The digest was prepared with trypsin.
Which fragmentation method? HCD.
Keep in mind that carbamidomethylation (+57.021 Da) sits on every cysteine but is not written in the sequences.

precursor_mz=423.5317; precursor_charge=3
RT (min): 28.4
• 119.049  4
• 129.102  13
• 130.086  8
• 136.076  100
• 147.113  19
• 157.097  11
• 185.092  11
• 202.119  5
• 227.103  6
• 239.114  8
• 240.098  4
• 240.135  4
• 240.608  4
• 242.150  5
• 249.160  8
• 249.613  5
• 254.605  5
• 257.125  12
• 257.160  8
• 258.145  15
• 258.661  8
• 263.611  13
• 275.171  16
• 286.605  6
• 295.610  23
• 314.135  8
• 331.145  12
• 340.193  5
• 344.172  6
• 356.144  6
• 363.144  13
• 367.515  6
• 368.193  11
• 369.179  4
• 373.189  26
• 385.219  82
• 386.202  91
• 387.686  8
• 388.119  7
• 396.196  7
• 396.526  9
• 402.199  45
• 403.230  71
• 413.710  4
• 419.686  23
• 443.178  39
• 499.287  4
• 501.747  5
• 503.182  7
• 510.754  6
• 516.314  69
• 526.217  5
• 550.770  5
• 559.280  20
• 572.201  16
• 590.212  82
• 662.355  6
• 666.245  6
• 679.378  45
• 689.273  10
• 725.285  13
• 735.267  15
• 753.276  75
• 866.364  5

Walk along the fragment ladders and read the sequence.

Precursor m/z 423.5317, charge 3+, neutral mass 1267.573 Da.

y series read C-terminus first; origin at water plus a proton (19.018):
y1 147.113: +128.095 = K
y2 275.171: +128.058 = Q
y3 403.230: +128.059 = Q
y4 516.314: +113.084 = L/I
y5 679.378: +163.064 = Y
From the last y ion to the intact peptide (MH+): 589.20 = an unresolved gap

b series, N-terminal residue first, counted from a proton (1.007):
b2 185.092: +184.085 = a gap, perhaps P + S
b3 314.135: +129.043 = E
b4 443.178: +129.043 = E
b5 590.212: +147.034 = M(+15.99)
b6 753.276: +163.064 = Y
b7 866.364: +113.088 = L/I
Difference between MH+ less water and the last b ion: 384.21 = an unresolved gap

Reading, N- to C-terminus: [184.085 Da]EEM(+15.99)YLQQK (unresolved stretches are given as masses). L = Leu or Ile.

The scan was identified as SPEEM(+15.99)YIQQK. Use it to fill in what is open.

SP weighs 184.085, for the gap of 184.085.
Total: 1267.575 Da calculated, 1267.573 Da from the precursor.

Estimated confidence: 99%
Fragment matches:
m/z 129.10: y1-H2O
m/z 130.09: y1-NH3
m/z 136.08: immonium Y
m/z 147.11: y1
m/z 157.10: a2
m/z 185.09: b2
m/z 202.12: y3^2+
m/z 227.10: int(PE)
m/z 242.15: int(IQ)
m/z 257.13: int(QQ)
m/z 257.16: y2-H2O
m/z 258.15: y2-NH3
m/z 258.66: y4^2+
m/z 275.17: y2
m/z 314.14: b3
m/z 340.19: y5^2+
m/z 356.14: int(PEE)
m/z 385.22: y3-H2O
m/z 386.20: y3-NH3
m/z 402.20: prec-CH4SO^3+
m/z 403.23: y3
m/z 413.71: y6^2+
m/z 443.18: b4
m/z 499.29: y4-NH3
m/z 503.18: int(PEEM(+15.99))
m/z 516.31: y4
m/z 526.22: b5-CH4SO
m/z 572.20: b5-H2O
m/z 590.21: b5
m/z 662.36: y5-NH3
m/z 666.25: int(PEEM(+15.99)Y)
m/z 679.38: y5
m/z 689.27: b6-CH4SO
m/z 725.29: a6
m/z 735.27: b6-H2O
m/z 753.28: b6
m/z 866.36: b7